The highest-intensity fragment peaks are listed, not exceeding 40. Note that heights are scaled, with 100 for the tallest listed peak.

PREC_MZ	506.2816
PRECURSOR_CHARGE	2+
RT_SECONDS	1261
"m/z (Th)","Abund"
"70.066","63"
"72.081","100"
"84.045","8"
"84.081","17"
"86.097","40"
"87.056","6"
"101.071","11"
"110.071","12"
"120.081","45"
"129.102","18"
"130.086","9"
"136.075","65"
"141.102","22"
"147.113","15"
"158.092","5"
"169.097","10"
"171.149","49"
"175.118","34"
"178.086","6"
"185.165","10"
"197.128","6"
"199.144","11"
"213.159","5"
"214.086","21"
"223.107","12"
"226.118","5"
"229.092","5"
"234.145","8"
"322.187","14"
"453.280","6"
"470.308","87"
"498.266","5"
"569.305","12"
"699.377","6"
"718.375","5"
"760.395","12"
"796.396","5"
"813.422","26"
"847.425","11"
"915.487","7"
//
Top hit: VVNNDPVVR - secure
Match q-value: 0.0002 | Source protein: Alpha-1,4 glucan phosphorylase (A0A3Q0KNL7) | Residues: 625-633 | Residues the ladder does not order: N4-D5, P6-V8
Ions assigned:
| m/z | ion |
|---|---|
| 175.118 | y(1) |
| 470.308 | y(4) |
| 699.377 | y(6) |
| 813.422 | y(7) |
| 199.144 | b(2) |
| 158.092 | y(1)-NH3 |
| 453.280 | y(4)-NH3 |
| 796.396 | y(7)-NH3 |
| 171.149 | a(2) |
| 197.128 | int PV |
| 229.092 | int NN |
| 70.066 | imm P |
| 72.081 | imm V |
| 87.056 | imm N |

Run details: The sample material stems from Schistosoma mansoni. Sample details: material: male posterior third (back end); time: adult, 45 days after mouse infection; sex: male. The peptides result from digestion with trypsin.